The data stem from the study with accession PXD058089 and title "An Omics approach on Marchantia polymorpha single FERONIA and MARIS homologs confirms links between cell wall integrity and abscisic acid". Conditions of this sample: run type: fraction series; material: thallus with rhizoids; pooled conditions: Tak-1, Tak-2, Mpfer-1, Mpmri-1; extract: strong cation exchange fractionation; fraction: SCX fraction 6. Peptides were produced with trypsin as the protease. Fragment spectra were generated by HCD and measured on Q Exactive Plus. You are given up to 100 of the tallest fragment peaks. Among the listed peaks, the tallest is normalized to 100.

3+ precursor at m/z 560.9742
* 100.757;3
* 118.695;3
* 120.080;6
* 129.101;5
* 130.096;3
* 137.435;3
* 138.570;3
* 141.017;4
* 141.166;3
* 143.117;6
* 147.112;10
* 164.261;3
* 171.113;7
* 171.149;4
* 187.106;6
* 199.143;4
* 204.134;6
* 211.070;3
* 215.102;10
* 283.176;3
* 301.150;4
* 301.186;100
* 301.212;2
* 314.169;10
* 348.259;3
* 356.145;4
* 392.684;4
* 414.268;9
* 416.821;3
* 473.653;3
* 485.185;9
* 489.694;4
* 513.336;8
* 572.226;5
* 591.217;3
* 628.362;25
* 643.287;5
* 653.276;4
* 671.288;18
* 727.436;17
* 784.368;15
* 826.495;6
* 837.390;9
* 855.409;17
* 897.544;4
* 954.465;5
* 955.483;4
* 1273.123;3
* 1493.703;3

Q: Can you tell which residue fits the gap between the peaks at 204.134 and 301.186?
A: Measured gap 97.052 versus residue mass 97.053: a match to proline (P).

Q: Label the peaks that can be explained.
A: y1-18 (129.101) | AV-28 internal (143.117) | y1 (147.112) | AV internal (171.113) | VV-28 internal (171.149) | y2-17 (187.106) | VV internal (199.143) | y2 (204.134) | VD internal (215.102) | y3-18 (283.176) | y3 (301.186) | VVD internal (314.169) | PEE internal (356.145) | y4 (414.268) | PEEE internal (485.185) | y5 (513.336) | b5 (572.226) | y6 (628.362) | a6 (643.287) | b6-18 (653.276) | b6 (671.288) | y7 (727.436) | b7 (784.368) | y8 (826.495) | b8-18 (837.390) | b8 (855.409) | y9 (897.544) | b9 (954.465)

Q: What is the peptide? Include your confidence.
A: SPEEEVLAVVDVIPGK
Assignment confidence: secure, 99%

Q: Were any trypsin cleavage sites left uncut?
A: Missed sites: 0.